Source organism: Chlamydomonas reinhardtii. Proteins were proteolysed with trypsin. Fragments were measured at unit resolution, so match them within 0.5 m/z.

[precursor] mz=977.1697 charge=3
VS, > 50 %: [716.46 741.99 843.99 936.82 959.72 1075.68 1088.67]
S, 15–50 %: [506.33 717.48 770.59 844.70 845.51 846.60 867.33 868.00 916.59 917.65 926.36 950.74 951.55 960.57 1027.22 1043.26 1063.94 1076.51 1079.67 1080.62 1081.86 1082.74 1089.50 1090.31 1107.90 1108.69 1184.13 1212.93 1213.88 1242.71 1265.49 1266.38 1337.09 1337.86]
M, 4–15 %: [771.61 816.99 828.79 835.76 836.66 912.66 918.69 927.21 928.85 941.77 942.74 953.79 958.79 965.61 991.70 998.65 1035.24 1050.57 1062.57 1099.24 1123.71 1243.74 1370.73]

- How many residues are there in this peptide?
  Its length is 25 residues.

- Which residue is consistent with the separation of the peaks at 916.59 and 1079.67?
  Peak-to-peak difference 163.08; matches tyrosine (Y), residue mass 163.06.

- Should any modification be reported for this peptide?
  Nope.

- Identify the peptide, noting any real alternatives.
  EKPPLPAINEQTLQQYYAEPLPSFR - 0.99

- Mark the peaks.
  506.33 (y4) | 716.46 (y6) | 845.51 (y7) | 916.59 (y8) | 1079.67 (y9) | 1242.71 (y10) | 1370.73 (y11) | 1337.09 (y23 2+) | 844.70 (b15 2+) | 926.36 (b16 2+) | 1043.26 (b18 2+) | 1107.90 (b19 2+) | 1212.93 (b21 2+) | 1062.57 (y9-NH3) | 998.65 (b17-H2O 2+) | 717.48 (y6 M+1) | 1080.62 (y9 M+1) | 1243.74 (y10 M+1)

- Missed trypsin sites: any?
  Zero.

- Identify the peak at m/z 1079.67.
  mz=1079.67; ion=y9; description=the last 9 residues (YAEPLPSFR), charge 1+

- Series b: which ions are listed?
  b15, b16, b18, b19 and b21.

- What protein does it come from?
  Serine/threonine protein phosphatase 2A regulatory subunit (CHLRE_13g567800v5, A8HS05), residues 50 to 74.